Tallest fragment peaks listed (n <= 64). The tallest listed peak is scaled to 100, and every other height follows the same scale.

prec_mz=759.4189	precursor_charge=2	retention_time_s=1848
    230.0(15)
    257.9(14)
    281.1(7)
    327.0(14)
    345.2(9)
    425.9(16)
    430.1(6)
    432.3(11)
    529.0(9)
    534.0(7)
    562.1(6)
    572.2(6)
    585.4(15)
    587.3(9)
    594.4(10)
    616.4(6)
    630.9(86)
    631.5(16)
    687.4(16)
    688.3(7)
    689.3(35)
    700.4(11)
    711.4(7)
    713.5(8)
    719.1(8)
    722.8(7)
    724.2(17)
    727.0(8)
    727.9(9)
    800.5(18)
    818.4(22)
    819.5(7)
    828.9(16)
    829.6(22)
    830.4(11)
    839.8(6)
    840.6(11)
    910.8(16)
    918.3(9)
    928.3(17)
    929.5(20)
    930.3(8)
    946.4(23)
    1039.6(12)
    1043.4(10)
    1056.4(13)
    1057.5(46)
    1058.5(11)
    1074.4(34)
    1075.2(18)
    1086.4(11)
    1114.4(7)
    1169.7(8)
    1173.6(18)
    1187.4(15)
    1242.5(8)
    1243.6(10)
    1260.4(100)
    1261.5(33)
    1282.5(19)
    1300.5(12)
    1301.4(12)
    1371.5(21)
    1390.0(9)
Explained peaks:
mz,ion
1260.4,y11
630.9,y11²⁺
1057.5,y9-NH3
689.3,y6
1074.4,y9
1261.5,y11 iso1
946.4,y8
818.4,y7
1371.5,b12
929.5,y8-NH3 or a8
1282.5,b11-H2O
1075.2,y9 iso1
1173.6,y10
928.3,y8-H2O
425.9,b4-H2O
687.4,y12²⁺
1187.4,b10
230.0,a2
327.0,b3-H2O
257.9,b2
1056.4,y9-H2O
1301.4,b11 iso1
1300.5,b11
700.4,b6
1058.5,y9-NH3 iso1
432.3,y4
1086.4,b9
1243.6,y11-NH3
594.4,b10²⁺
345.2,b3 or y6²⁺
587.3,y10²⁺
1242.5,y11-H2O
819.5,y7 iso1
572.2,b5
Proposed peptides:
1. (cam)-SISVQQEKETIAK - 0.85
Theoretical neutral mass: 1516.8097 Da
Precursor error: +8.9 ppm
Cleavages seen: 11 of 12
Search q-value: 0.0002
Source protein: ATP synthase peripheral stalk subunit b, mitochondrial (Atp5pb, Q9CQQ7)
Position in protein: 226-238
Taxon: Mus musculus
Precursor neutral mass: 1516.823 Da

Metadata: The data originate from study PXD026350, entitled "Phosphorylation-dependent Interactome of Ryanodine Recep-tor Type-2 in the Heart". organism=Mus musculus. Sample conditions: material: heart ventricle lysate. Protease for the digest: trypsin. Fragmentation was carried out by CID, with LTQ Orbitrap Discovery as the instrument. Fragment m/z values are accurate only to about 0.5.